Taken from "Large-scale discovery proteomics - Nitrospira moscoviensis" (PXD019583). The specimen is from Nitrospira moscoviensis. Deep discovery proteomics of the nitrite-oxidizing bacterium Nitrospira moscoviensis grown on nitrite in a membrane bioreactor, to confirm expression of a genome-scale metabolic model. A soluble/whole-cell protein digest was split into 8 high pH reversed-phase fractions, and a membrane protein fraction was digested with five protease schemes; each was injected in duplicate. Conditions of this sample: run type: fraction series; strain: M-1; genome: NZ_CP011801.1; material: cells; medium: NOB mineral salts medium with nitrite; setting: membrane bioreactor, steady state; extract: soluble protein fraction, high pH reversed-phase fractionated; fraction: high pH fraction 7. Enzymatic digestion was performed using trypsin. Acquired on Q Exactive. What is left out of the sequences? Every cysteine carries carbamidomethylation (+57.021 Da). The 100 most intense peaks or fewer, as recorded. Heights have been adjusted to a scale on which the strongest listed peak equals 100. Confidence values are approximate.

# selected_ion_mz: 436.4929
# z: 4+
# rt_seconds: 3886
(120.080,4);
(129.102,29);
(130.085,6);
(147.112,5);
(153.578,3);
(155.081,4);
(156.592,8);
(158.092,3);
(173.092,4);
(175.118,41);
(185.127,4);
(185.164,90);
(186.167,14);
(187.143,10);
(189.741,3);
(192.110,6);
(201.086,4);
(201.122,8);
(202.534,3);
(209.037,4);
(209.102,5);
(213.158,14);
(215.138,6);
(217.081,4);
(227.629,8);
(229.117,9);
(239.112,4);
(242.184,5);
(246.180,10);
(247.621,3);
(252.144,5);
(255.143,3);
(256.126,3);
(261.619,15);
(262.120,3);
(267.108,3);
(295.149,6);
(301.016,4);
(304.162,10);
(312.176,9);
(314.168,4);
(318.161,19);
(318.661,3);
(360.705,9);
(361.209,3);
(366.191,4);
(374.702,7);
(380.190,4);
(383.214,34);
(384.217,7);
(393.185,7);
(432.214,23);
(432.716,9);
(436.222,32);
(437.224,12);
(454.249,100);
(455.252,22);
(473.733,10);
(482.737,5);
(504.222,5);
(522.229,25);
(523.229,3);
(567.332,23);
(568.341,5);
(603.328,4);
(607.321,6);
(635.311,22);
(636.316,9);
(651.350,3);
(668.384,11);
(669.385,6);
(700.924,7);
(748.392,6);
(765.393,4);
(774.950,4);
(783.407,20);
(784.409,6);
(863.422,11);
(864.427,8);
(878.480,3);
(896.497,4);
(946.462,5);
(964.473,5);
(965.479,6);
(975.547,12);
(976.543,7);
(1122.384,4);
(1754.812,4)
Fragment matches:
- 175.118: y1 +R
- 312.176: y2 +H
- 156.592: y2++
- 383.214: y3 +A
- 192.110: y3++
- 454.249: y4 +A
- 227.629: y4++
- 567.332: y5 +L
- 668.384: y6 +T
- 783.407: y7 +D
- 896.497: y8 +L
- 213.158: b2 +VL
- 158.092: y1-NH3
- 295.149: y2-NH3
- 366.191: y3-NH3
- 651.350: y6-NH3
- 765.393: y7-H2O
- 878.480: y8-H2O
- 185.164: a2
- 155.081: int PG
- 185.127: int LA
- 187.143: int TL-CO
- 201.122: int LD-CO
- 209.102: int AH
- 215.138: int TL
- 217.081: int DT
- 229.117: int LD
- 239.112: int TH
- 256.126: int PGT
- 267.108: int HE
- 380.190: int HEL
- 393.185: int PGTH
- 522.229: int PGTHE
- 635.311: int PGTHEL
- 186.167: a2 13C
- 384.217: y3 13C
- 455.252: y4 13C
- 523.229: int PGTHE 13C
- 636.316: int PGTHEL 13C
- 669.385: y6 13C
- 784.409: y7 13C
Candidates:
#1 VLPGTHELLDTLAAHR: 99%
Calculated monoisotopic mass: 1741.9475 Da
Error: -2.9 ppm
Intensity explained: 62%
Cleavages seen: 9 of 15
Species: Nitrospira moscoviensis
Observed mass: 1741.942 Da